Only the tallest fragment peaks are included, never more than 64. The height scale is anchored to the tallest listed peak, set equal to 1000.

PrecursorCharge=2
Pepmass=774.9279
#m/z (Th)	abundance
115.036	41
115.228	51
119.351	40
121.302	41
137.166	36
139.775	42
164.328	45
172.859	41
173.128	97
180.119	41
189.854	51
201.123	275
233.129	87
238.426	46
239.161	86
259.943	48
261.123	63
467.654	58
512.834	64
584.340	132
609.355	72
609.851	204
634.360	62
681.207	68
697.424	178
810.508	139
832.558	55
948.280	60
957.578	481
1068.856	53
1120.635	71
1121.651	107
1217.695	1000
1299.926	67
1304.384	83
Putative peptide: SLMPYFLLTQAVR[+10.0083]
Certainty: very strong
Alternative assignments: none close
PTMs: a heavy SILAC label on R13 | Elemental formula: C66[13C]6H115N13[15N]4O18S | Share of listed intensity explained: 65% | Backbone bonds with an ion: 7 of 12 | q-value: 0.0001 | Species: Homo sapiens | Precursor neutral mass: 1547.841 Da | Order taken from the database: S1-L2, T9-R13
Fragment ions:
173.13,a2+
201.12,b2+
233.13,internal PY-CO
261.12,internal PY
584.34,y5+
609.36,y10++
634.36,internal PYFLL
697.42,y6+
810.51,y7+
957.58,y8+
1120.64,y9+
1217.70,y10+

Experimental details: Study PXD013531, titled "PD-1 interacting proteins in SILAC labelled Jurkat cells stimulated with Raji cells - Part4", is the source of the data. The material is from Homo sapiens. Experimental condition: strain: Jurkat T cells with heavy-labelled Raji B cells; material: PD-1-OST affinity-purified complexes from cell lysate; extract: Strep-Tactin affinity purification. The peptides result from digestion with trypsin. Which instrument? Orbitrap Fusion Lumos. Where isotope peaks gave a fragment's charge, it was converted to its singly charged m/z.